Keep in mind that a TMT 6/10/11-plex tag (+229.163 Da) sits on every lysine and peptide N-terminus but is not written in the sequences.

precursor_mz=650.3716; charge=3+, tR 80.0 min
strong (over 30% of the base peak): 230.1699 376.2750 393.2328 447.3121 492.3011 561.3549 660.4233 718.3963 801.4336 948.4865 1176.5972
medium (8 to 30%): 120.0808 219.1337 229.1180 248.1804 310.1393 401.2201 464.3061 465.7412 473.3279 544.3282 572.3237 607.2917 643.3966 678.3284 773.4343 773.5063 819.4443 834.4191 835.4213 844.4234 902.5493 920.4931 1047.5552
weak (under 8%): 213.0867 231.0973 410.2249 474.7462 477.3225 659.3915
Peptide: YVPETEVEIVNAK
Estimated confidence: 99%
Modified residues: only the fixed ones; Molecular formula: C83[13C]8H147N17[15N]2O27; Calculated monoisotopic mass: 1948.0923 Da; Precursor error: +0.3 ppm; Share of listed intensity explained: 78%; Stretches of unproven order: P3-E4
Ion assignments: y1 376.2750, y2 447.3121, y3 561.3549, y4 660.4233, y5 773.5063, y6 902.5493, b1 393.2328, b2 492.3011, b4 718.3963, b5 819.4443, b6 948.4865, b7 1047.5552, b8 1176.5972, y3-NH3 544.3282, y4-NH3 643.3966, b5-H2O 801.4336, a2 464.3061, a6 920.4931, internal ET-H2O 213.0867, internal EV 229.1180, internal ET 231.0973, whole tag 230.1699

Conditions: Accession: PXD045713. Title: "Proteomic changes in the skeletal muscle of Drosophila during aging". Sample origin: Drosophila melanogaster. The sample: run type: fraction series; strain: w1118; material: thorax (skeletal muscle), male; mixed conditions: age 1 week and 8 weeks; fraction: 10. The digestion used trypsin. Fragmentation: HCD; instrument: Orbitrap Fusion.